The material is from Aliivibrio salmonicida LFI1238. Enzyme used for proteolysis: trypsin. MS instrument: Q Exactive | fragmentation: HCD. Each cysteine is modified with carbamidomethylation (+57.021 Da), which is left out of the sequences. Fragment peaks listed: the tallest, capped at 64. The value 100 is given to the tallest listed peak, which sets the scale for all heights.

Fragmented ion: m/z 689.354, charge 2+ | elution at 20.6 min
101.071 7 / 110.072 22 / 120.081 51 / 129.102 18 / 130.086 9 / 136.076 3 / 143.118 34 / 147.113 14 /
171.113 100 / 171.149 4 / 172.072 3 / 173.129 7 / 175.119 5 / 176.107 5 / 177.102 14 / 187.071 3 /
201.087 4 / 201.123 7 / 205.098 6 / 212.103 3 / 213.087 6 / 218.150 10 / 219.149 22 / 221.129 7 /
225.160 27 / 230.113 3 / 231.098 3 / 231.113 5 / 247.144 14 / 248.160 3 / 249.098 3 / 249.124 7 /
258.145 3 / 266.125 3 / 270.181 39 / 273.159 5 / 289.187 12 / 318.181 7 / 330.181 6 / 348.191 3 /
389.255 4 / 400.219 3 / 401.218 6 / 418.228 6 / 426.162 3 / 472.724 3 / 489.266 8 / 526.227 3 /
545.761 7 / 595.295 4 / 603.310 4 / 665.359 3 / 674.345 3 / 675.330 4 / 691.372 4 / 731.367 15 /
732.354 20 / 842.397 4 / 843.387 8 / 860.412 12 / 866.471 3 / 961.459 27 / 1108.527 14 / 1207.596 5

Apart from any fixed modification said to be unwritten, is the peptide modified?
No, nothing to report.

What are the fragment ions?
| m/z | ion |
|---|---|
| 147.113 | y1 +K |
| 218.150 | y2 +A |
| 289.187 | y3 +A |
| 732.354 | b6 |
| 860.412 | b7 +Q |
| 961.459 | b8 +T |
| 129.102 | y1-H2O |
| 130.086 | y1-NH3 |
| 201.123 | y2-NH3 |
| 400.219 | y4-NH3 |
| 842.397 | b7-H2O |
| 843.387 | b7-NH3 |
| 101.071 | immonium Q |
| 120.081 | immonium F |

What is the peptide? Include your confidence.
{"ELNDFIQTQAAK": "99%"}

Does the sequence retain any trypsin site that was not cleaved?
It has none.

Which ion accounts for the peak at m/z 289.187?
Ion: y3. m/z: 289.187. Corresponds to the last 3 residues (AAK), charge 1+.

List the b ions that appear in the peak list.
b6, b7 and b8.